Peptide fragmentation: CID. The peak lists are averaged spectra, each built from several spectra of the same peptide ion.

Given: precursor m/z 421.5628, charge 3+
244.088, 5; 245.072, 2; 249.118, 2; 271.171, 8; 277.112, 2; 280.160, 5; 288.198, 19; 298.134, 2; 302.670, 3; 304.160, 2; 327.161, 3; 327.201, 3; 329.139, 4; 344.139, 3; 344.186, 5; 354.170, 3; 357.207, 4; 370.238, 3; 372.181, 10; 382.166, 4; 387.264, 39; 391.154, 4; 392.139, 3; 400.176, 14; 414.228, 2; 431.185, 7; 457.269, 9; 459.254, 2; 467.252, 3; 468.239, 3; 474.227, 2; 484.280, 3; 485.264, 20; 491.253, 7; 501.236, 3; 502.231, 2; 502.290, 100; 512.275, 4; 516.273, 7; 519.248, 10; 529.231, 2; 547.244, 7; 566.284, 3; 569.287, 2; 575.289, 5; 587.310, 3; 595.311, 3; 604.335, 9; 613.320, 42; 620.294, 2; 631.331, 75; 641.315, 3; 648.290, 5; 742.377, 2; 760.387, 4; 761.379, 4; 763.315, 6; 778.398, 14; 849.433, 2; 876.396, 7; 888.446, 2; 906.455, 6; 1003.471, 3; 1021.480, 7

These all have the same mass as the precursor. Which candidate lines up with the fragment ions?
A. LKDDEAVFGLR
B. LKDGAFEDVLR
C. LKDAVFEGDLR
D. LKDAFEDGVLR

B

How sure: secure, 99%
Fragment ions:
288.198: y2+
387.264: y3+
502.290: y4+
631.331: y5+
778.398: y6+
849.433: y7+
906.455: y8+
1021.480: y9+
575.289: y10++
357.207: b3+
414.228: b4+
485.264: b5+
876.396: b8+
271.171: y2-NH3+
370.238: y3-NH3+
484.280: y4-H2O+
613.320: y5-H2O+
760.387: y6-H2O+
888.446: y8-H2O+
1003.471: y9-H2O+
566.284: y10-H2O++
467.252: b5-H2O+
468.239: b5-NH3+
372.181: b7-H2O++
457.269: a5+
244.088: int(DGA)
245.072: int(ED)
249.118: int(FE-CO)
277.112: int(FE)
344.139: int(EDV)
391.154: int(DGAF)
392.139: int(FED)